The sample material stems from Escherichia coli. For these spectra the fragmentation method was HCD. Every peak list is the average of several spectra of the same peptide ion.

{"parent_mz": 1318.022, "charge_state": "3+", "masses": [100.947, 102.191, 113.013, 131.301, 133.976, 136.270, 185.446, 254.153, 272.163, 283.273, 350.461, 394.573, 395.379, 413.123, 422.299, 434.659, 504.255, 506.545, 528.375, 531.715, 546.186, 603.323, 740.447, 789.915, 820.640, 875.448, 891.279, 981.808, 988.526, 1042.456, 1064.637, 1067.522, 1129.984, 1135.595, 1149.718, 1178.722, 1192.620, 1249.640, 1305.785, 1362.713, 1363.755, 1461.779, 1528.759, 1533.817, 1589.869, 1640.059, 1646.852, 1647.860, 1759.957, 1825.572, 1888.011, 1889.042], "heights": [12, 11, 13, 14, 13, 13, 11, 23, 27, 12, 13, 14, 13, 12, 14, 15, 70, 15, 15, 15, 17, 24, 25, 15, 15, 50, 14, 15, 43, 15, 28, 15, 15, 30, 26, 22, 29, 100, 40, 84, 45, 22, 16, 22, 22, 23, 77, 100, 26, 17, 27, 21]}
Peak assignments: y6 at 504.255 | y7 +V at 603.323 | y10 +GNT at 875.448 | y11 +L at 988.526 | y12 +F at 1135.595 | y13 +G at 1192.620 | y14 +G at 1249.640 | y15 +L at 1362.713 | y16 +V at 1461.779 | y18 +GA at 1589.869 | y19 +G at 1646.852 | y20 +I at 1759.957 | y22 +GA at 1888.011 | b3 +GTI at 272.163 | b11 at 1178.722 | b13 +QG at 1363.755 | y40-NH3++ at 1889.042 | b3-H2O at 254.153 | y19 isotope at 1647.860
Leading candidate: GTIVN[+0.9840]VRPVQIQGGDDSN[+0.9840]VIGAIGGAVLGGFLGNTVGGGTGR (90%)
Modifications: deamidation on N5 and deamidation on N18 | Intensity explained: 61% | Source protein: Outer membrane lipoprotein SlyB (slyB, P0A905)